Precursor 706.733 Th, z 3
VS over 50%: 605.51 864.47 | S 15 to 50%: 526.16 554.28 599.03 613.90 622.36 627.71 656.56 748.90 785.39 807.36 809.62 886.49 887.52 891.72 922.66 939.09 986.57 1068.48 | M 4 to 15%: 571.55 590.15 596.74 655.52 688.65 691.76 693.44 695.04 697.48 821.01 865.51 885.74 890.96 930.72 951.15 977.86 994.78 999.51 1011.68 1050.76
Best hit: LQNARIIIQGFGNAGSFLAK (confidence 99%)
PTMs: none
Matched intensity: 54%
Bond coverage: 12 of 19
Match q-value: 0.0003
Taxon: Bacillus subtilis
Measured neutral mass: 2117.177 Da
Stretches of unproven order: L1-Q2, N3-I7, G15-S16, F17-L18
Annotation:
622.36 y6
693.44 y7
807.36 y8
864.47 y9
1011.68 y10
1068.48 y11
599.03 y12^2
655.52 y13^2
939.09 y18^2
809.62 b7
922.66 b8
1050.76 b9
526.16 b9^2
554.28 b10^2
656.56 b12^2
748.90 b14^2
821.01 b16^2
951.15 b18^2
986.57 b19^2
865.51 y9 iso1

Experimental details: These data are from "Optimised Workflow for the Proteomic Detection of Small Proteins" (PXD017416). The sample was sourced from Bacillus subtilis subsp. subtilis str. 168. Recorded for this sample: strain: 168 trp+; material: cells; extract: Lys-C digest; method: LTQ Orbitrap Elite, CID. The technique used to fragment the peptides was CID. Fragment m/z values are accurate only to about 0.5.